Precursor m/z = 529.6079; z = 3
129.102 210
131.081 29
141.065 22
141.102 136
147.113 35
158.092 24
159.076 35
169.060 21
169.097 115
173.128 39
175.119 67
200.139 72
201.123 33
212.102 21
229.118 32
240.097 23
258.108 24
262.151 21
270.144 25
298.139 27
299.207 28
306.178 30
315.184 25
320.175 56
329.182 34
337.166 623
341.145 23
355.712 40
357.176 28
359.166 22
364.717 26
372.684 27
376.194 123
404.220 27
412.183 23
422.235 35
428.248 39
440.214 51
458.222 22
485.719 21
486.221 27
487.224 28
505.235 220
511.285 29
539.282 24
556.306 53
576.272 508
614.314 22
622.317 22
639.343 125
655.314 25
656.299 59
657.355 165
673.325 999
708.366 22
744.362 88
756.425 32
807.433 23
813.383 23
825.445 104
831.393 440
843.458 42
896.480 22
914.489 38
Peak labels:
175.12	y1 +R
262.15	y2 +S
376.19	y3 +N
505.24	y4 +E
576.27	y5 +A
673.33	y6 +P
337.17	y6^2
744.36	y7 +A
372.68	y7^2
831.39	y8 +S
200.14	b2 +AK
299.21	b3 +V
428.25	b4 +E
556.31	b5 +Q
657.36	b6 +T
329.18	b6^2
756.43	b7 +V
843.46	b8 +S
422.24	b8^2
914.49	b9 +A
158.09	y1-NH3
359.17	y3-NH3
487.22	y4-H2O
655.31	y6-H2O
656.30	y6-NH3
813.38	y8-H2O
141.10	b3-H2O^2
539.28	b5-NH3
270.14	b5-NH3^2
639.34	b6-H2O
320.18	b6-H2O^2
825.45	b8-H2O
896.48	b9-H2O
131.08	internal SA-CO
141.07	internal SA-H2O
159.08	internal SA
169.10	internal AP
173.13	internal TV-CO
201.12	internal TV
229.12	internal VE
240.10	internal EQ-H2O
258.11	internal EQ
298.14	internal PAE
357.18	internal VEQ
412.18	internal PAEN
458.22	internal VEQT
Interpretation: AKVEQTVSAPAENSR
Est. probability: 0.99
Competing matches: none close
Theoretical neutral mass: 1585.8060 Da
Mass error: -2.6 ppm
Matched intensity: 88%
Protein match: CP-type G domain-containing protein (AXG93_4697s1010, A0A176VR49)
Residues whose order the peaks leave open: A1-K2

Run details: The sample was prepared from Marchantia polymorpha. The digesting enzyme was trypsin. Note that the data were acquired on Orbitrap Exploris 480 with HCD fragmentation.